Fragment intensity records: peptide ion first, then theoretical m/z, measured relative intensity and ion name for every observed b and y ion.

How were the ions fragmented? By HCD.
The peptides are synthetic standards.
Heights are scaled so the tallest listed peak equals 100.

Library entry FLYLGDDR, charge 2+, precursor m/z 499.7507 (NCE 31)
#1 738.342;100 = y6
#2 575.278;38 = y5
#3 462.194;36 = y4
#4 290.146;34 = y2
#5 261.160;32 = b2
#6 175.119;12 = y1
#7 851.426;10 = y7
#8 424.223;6 = b3
#9 405.173;2 = y3
#10 369.674;1 = y6++

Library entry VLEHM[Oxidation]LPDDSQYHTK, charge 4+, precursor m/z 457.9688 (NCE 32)
#1 548.283;100 = y4
#2 545.744;98 = y9++
#3 385.219;75 = y3
#4 248.160;65 = y2
#5 993.427;51 = y8
#6 878.400;50 = y7
#7 763.373;49 = y6
#8 213.160;35 = b2
#9 1090.480;35 = y9
#10 626.297;28 = b5
#11 382.190;27 = y6++
#12 676.341;27 = y5
#13 439.704;26 = y7++
#14 497.217;17 = y8++
#15 147.113;14 = y1

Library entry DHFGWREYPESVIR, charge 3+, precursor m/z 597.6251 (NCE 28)
#1 769.891;100 = y12++
#2 696.357;51 = y11++
#3 253.093;48 = b2
#4 700.399;13 = y6
#5 400.162;11 = b3
#6 546.238;8 = b8++
#7 350.703;6 = y6++
#8 474.303;5 = y4
#9 175.119;4 = y1
#10 667.846;4 = y10++
#11 603.346;3 = y5
#12 464.707;3 = b7++
#13 574.807;2 = y9++
#14 702.802;2 = b11++
#15 659.286;2 = b10++
#16 863.462;2 = y7
#17 1091.469;2 = b8
#18 992.505;1 = y8
#19 457.183;1 = b4
#20 594.765;1 = b9++
#21 928.406;1 = b7
#22 432.235;1 = y7++
#23 288.203;1 = y2
#24 387.271;1 = y3
#25 643.262;1 = b5
#26 808.878;1 = b13++

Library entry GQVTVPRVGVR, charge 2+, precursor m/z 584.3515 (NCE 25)
#1 175.119;100 = y1
#2 993.584;73 = b10
#3 186.087;63 = b2
#4 285.156;45 = b3
#5 386.203;25 = b4
#6 683.431;18 = y6
#7 342.219;13 = y6++
#8 485.272;12 = b5

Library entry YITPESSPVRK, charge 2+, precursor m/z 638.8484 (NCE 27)
#1 500.775;100 = y9++
#2 899.495;78 = y8
#3 450.251;73 = y8++
#4 277.155;55 = b2
#5 378.202;33 = b3
#6 1000.542;33 = y9
#7 673.399;11 = y6
#8 499.335;6 = y4
#9 802.442;5 = y7
#10 586.367;5 = y5
#11 557.317;3 = y10++
#12 401.725;2 = y7++
#13 147.113;1 = y1
#14 303.214;1 = y2
#15 565.796;1 = b10++
#16 1113.626;1 = y10
#17 604.298;1 = b5
#18 1130.584;1 = b10
#19 691.330;1 = b6
#20 778.362;1 = b7
#21 475.255;1 = b4
#22 402.282;1 = y3